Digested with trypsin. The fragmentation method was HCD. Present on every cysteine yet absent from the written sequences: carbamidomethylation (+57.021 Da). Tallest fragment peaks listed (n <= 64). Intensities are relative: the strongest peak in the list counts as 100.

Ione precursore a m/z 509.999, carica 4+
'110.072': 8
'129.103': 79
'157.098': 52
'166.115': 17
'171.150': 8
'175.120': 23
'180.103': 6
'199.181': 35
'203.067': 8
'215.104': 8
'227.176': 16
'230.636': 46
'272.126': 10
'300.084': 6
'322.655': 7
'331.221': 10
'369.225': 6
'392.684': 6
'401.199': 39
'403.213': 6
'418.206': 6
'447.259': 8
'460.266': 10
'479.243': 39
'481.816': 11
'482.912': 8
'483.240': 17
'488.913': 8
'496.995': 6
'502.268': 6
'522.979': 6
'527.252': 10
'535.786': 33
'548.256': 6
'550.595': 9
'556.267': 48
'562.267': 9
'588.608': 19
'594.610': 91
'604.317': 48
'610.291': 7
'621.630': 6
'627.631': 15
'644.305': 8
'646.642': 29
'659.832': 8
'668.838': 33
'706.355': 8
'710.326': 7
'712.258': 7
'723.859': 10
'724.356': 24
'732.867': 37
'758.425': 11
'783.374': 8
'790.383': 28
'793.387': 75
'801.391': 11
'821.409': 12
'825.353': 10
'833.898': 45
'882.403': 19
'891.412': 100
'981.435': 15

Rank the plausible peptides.
1. VGVDSDQEHLGVPEN(deam)ERR | 99%

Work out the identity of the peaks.
110.072 (H immonium); 129.103 (a2); 157.098 (b2); 166.115 (y2++); 175.120 (y1); 203.067 (int(DS)); 215.104 (int(VD)); 230.636 (y3++); 272.126 (int(GVD)); 331.221 (y2); 392.684 (y6-NH3++); 401.199 (y6++); 403.213 (y10+++); 460.266 (y3); 479.243 (y8++); 488.913 (y12+++); 527.252 (y13+++); 535.786 (y9++); 556.267 (y14+++); 594.610 (y15+++); 604.317 (y10++); 610.291 (b12-NH3++); 621.630 (b17+++); 627.631 (y16+++); 646.642 (y17+++); 659.832 (y11-H2O++); 668.838 (y11++); 723.859 (y12-H2O++); 724.356 (y12-NH3++); 732.867 (y12++); 783.374 (y6-H2O); 790.383 (y13++); 801.391 (y6); 833.898 (y14++); 882.403 (y15-H2O++); 891.412 (y15++)